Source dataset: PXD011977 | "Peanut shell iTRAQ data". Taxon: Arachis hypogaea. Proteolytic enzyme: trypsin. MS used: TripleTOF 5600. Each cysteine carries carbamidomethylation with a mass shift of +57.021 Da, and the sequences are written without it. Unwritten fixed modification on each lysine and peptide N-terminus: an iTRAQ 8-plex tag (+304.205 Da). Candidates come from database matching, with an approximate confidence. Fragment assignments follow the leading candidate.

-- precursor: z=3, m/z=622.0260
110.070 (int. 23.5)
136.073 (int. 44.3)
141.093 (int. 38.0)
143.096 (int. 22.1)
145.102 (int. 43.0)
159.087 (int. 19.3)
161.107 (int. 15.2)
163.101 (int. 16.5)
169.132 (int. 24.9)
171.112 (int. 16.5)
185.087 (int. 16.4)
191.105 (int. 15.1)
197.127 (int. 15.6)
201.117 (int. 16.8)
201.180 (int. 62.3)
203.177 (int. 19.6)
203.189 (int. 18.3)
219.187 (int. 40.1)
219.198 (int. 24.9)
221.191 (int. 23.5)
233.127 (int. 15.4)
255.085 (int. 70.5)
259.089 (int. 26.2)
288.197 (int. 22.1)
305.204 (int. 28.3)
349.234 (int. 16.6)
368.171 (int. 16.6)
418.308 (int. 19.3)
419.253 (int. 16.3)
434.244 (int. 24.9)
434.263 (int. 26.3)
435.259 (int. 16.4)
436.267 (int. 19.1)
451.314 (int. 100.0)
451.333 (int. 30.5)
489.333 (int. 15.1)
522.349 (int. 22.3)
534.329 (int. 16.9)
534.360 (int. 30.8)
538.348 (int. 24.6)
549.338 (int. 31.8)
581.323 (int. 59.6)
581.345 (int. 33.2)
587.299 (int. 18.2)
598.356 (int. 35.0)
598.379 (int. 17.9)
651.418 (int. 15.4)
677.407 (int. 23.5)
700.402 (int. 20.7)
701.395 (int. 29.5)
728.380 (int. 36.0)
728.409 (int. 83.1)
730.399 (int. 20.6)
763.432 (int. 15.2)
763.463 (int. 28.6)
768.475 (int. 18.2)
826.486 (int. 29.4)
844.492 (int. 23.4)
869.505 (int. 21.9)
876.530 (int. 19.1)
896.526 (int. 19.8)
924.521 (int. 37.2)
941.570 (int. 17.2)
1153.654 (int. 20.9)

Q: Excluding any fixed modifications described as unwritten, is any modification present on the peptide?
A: The answer is yes: oxidation on M10.

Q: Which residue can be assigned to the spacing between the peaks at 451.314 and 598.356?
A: Gap 147.042: methionine (M) with oxidation, residue mass 147.035.

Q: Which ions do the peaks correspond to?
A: 451.314 (y1) | 598.356 (y2) | 869.505 (y5) | 435.259 (y5^2) | 434.263 (b1) | 581.323 (b2) | 728.380 (b3) | 924.521 (b5) | 534.360 (y2-64) | 700.402 (a3)

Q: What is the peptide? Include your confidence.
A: EFFPVATGLM[Oxidation]K
Conf.: firm, 99%

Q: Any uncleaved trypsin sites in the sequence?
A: No, none.

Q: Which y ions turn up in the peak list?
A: y1, y2 and y5.